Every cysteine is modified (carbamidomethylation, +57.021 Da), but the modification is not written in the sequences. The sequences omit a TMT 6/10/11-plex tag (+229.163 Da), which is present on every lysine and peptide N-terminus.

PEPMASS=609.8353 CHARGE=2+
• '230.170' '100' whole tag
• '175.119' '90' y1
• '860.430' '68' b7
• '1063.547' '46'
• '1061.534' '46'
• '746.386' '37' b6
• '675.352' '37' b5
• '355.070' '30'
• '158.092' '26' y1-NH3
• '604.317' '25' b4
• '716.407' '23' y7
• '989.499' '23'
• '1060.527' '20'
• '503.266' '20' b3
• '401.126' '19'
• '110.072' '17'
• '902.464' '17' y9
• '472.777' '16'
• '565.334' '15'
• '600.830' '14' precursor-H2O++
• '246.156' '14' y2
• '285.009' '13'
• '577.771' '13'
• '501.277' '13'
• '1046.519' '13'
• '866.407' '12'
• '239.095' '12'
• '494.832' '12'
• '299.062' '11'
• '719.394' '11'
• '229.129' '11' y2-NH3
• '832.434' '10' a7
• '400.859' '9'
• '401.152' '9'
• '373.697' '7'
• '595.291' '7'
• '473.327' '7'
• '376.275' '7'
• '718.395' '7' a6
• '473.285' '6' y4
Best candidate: SGETAANIAR
Estimated confidence: 99%
Molecular formula: C47[13C]4H88N15[15N]O18; Calculated monoisotopic mass: 1217.6567 Da; Precursor mass error: -0.5 ppm; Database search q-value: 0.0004; Order not fixed by the main ion series: G2-E3

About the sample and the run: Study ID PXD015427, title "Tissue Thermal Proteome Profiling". Organism of origin: Rattus norvegicus. Enzymatic digestion was performed using trypsin. Mass spectrometer Q Exactive, fragmentation HCD.